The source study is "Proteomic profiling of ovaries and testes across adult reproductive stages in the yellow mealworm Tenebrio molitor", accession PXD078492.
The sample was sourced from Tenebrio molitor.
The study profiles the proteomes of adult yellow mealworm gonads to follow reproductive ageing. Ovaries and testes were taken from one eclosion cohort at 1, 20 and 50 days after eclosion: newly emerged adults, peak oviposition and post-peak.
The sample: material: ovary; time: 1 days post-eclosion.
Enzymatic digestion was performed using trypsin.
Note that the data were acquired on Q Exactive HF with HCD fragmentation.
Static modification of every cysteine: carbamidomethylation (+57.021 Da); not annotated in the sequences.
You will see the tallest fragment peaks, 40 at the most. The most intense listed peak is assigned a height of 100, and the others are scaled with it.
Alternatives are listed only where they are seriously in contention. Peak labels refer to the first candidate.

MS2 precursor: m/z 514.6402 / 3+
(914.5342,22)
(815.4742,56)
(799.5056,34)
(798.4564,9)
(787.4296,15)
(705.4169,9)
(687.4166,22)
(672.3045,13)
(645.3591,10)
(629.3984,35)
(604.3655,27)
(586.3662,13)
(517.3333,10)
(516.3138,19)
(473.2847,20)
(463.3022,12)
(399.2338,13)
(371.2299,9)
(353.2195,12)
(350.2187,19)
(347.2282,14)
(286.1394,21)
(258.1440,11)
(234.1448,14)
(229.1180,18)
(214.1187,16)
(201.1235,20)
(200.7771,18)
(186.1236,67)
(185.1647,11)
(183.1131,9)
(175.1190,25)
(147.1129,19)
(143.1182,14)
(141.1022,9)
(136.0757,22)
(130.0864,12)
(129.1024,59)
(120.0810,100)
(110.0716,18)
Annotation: y1 (147.1129) | y2 (234.1448) | y3 (347.2282) | y5 (517.3333) | y6 (604.3655) | y7 (705.4169) | b3 (350.2187) | b4 (463.3022) | y1-18 (129.1024) | y1-17 (130.0864) | a2 (185.1647) | SGI internal (258.1440) | SGIL internal (371.2299) | Imm-H (110.0716) | Imm-F (120.0810)
First choice: IVHLINFTSGILSK (very high, 99%)
Mods: none
Monoisotopic mass: 1540.8977 Da
Error: +0.7 ppm
Bonds covered: 8 of 13
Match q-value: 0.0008
Order not fixed by the main ion series: I1-H3, I5-F7, G10-I11